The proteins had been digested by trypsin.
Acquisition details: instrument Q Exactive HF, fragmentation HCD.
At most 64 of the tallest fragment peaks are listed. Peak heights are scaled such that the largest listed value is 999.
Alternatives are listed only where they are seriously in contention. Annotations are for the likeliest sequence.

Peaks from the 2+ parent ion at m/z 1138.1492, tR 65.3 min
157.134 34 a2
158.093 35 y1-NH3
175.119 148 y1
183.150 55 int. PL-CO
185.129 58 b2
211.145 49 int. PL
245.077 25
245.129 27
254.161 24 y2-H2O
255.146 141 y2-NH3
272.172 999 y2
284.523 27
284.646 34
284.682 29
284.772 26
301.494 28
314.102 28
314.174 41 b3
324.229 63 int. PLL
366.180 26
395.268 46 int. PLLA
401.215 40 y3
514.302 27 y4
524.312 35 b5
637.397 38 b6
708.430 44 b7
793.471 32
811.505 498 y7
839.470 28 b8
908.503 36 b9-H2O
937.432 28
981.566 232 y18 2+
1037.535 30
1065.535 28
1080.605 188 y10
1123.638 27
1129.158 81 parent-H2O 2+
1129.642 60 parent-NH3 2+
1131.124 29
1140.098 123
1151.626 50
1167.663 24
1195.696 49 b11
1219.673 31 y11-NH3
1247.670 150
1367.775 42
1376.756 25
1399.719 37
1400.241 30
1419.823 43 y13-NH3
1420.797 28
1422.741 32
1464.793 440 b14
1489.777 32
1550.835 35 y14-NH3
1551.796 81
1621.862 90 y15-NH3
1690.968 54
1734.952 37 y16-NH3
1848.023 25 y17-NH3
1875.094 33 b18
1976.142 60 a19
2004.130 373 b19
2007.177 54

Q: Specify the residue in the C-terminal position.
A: The residue is arginine (R).

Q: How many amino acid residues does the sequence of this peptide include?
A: 21 residues long.

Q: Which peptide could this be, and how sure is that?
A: LAEPLLAMSIRPGDALLLEPR
Match confidence: 99%

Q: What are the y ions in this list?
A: y1, y2, y3, y4, y7, y10 and y18.

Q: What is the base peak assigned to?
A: m/z 272.172 is y2: the last 2 residues (PR), charge 1+.

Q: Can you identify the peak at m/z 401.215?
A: m/z: 401.215 | Ion: y3 | Description: the last 3 residues (EPR), charge 1+